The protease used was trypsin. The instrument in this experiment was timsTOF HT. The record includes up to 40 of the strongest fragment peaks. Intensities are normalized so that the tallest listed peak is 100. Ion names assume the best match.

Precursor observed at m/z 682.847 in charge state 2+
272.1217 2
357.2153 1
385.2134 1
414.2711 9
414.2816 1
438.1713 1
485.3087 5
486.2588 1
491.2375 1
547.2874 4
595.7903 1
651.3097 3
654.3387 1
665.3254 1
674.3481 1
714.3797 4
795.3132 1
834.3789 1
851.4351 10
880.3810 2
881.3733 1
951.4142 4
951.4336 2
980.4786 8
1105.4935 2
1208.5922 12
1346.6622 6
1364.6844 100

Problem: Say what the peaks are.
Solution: y4 at 414.27; y5 +A at 485.31; y7 +ND at 714.38; y8 +H at 851.44; y9 +E at 980.48; y10(2+) +I at 547.29; y11 +D at 1208.59; y12(2+) +V at 654.34; b3 +GVD at 272.12; b4 +I at 385.21; b6 +EH at 651.31; b8 +ND at 880.38; b9 +A at 951.41; b11 +PG at 1105.49; y11-H2O(2+) at 595.79; a4 at 357.22; parent at 1364.68; int(HNDA) at 438.17

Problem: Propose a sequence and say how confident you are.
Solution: GVDIEHNDAPGLK (99%)

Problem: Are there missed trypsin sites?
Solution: No.

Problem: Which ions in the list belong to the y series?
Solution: y4, y5, y7, y8, y9, y10, y11 and y12.

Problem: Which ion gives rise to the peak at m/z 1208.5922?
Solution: The peak at m/z 1208.5922 comes from y11, that is, the last 11 residues (DIEHNDAPGLK), charge 1+.